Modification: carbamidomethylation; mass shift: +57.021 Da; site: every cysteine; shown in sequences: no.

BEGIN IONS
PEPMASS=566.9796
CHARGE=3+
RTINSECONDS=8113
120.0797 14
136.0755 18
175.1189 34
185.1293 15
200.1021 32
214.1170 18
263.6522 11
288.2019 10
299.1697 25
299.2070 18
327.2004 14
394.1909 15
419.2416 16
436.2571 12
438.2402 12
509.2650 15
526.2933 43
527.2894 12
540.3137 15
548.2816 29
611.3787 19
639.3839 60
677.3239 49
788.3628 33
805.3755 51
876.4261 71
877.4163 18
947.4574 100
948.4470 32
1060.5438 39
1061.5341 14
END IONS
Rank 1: VGGIAQIIAAQEEMLR - 0.99
Modifications: none
Calculated mass: 1697.9134 Da
Mass error: +2.1 ppm
Intensity explained: 79%
Backbone bonds with an ion: 12 of 15
Source protein: Talin-1 (TLN1, Q9Y490)
Peak labels:
mz,ion
175.1189,y_1
185.1293,internal-IA
200.1021,internal-AQ
214.1170,b_3
288.2019,y_2
299.1697,internal-GGIA
299.2070,a_4
327.2004,b_4
394.1909,y_6-H2O²⁺
419.2416,y_3
509.2650,b_6-NH3
526.2933,b_6
548.2816,y_4
639.3839,b_7
677.3239,y_5
788.3628,y_6-NH3
805.3755,y_6
876.4261,y_7
947.4574,y_8
1060.5438,y_9

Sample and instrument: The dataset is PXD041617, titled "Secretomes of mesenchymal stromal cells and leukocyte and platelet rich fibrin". organism=Homo sapiens. Sample details: material: L-PRF conditioned medium; extract: conditioned medium, 3 kDa ultrafiltration. Protease used: trypsin. Which instrument and fragmentation? LTQ Orbitrap Elite and HCD.